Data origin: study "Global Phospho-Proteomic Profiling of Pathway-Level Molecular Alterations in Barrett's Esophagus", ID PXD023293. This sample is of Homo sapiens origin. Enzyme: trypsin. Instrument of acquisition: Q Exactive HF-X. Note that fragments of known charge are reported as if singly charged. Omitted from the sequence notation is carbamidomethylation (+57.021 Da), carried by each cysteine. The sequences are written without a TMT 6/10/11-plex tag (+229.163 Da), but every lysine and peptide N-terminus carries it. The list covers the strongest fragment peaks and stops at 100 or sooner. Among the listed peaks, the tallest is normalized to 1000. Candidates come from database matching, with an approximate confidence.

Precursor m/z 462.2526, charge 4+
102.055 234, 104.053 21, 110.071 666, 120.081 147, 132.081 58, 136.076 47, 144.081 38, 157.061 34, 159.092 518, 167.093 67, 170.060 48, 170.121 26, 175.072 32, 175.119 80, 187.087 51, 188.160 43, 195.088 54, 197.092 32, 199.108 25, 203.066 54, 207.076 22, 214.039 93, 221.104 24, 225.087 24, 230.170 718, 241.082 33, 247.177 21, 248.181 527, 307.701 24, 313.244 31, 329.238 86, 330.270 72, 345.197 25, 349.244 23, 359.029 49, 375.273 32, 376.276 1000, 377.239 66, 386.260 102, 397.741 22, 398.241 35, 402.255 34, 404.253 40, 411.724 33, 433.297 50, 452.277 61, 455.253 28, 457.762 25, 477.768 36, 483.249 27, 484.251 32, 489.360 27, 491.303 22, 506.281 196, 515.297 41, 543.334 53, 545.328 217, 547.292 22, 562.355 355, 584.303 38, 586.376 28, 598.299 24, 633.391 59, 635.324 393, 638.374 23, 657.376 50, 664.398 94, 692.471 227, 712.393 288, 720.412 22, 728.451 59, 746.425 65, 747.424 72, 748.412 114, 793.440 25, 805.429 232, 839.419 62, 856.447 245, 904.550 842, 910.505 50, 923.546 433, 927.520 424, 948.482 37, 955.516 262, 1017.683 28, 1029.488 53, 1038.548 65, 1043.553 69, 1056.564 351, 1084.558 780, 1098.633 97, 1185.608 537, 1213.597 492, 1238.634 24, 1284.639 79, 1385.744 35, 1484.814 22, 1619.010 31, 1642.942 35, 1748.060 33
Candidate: NRPDSGVEEAWK (99%)
Theoretical neutral mass: 1844.9787 Da; Backbone bonds with an ion: 7 of 11; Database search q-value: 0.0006; From protein: Periplakin (PPL, O60437); Species: Homo sapiens
Matched peaks: 376.276: y1, 1084.558: b8, 230.170: whole tag, 1185.608: a9, 159.092: imm W, 1213.597: b9, 927.520: a7, 562.355: y2, 1056.564: a8, 712.393: b4, 955.516: b7, 856.447: b6, 102.055: imm E, 545.328: y2-NH3, 1284.639: b10, 839.419: b6-NH3, 633.391: y3, 598.299: b9-H2O^2